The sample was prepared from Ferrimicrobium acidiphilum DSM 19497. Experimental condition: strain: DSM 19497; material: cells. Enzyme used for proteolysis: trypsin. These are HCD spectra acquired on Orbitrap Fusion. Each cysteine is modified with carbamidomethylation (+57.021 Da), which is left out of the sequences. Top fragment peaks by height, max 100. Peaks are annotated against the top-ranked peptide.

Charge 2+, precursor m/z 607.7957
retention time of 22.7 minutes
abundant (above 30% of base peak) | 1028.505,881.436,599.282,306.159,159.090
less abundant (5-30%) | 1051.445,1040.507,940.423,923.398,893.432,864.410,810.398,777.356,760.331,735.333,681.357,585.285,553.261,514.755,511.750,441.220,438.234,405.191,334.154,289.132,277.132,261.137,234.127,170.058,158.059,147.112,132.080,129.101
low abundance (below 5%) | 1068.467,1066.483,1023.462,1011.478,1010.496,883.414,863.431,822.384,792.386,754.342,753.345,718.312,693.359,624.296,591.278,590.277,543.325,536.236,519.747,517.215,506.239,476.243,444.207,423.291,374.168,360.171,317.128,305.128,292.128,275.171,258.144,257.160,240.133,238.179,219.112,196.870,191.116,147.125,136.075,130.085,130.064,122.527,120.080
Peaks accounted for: y1 +K 147.112 | y2 +Q 275.171 | y3 +Y 438.234 | y4 +D 553.261 | y4^2 277.132 | y5 +K 681.357 | y6 +E 810.398 | y7 +A 881.436 | y7^2 441.220 | y8 +F 1028.505 | y8^2 514.755 | b2 +WF 334.154 | b3 +A 405.191 | b6 +EKD 777.356 | b7 +Y 940.423 | b8 +Q 1068.467 | y1-H2O 129.101 | y1-NH3 130.085 | y2-H2O 257.160 | y2-NH3 258.144 | y4-NH3 536.236 | y6-H2O 792.386 | y7-H2O 863.431 | y7-NH3 864.410 | y8-H2O 1010.496 | y8-NH3 1011.478 | y8-NH3^2 506.239 | b6-NH3 760.331 | b7-NH3 923.398 | b8-NH3 1051.445 | a2 306.159 | p-NH3^2 599.282 | internal FA-CO 191.116 | internal FA 219.112 | internal YQ 292.128 | internal AEKD 444.207 | F immonium 120.080 | Y immonium 136.075 | W immonium 159.090
Best candidate: WFAEKDYQK
Chance of being right: 99%
PTMs: none
Formula: C58H79N13O16
Monoisotopic mass: 1213.5768 Da
Precursor error: +0.1 ppm
Bond coverage: 8 of 8
Source protein: Small ribosomal subunit protein uS3 (rpsC, A0A0D8FWT4)
Location: 22-30
Taxon: Ferrimicrobium acidiphilum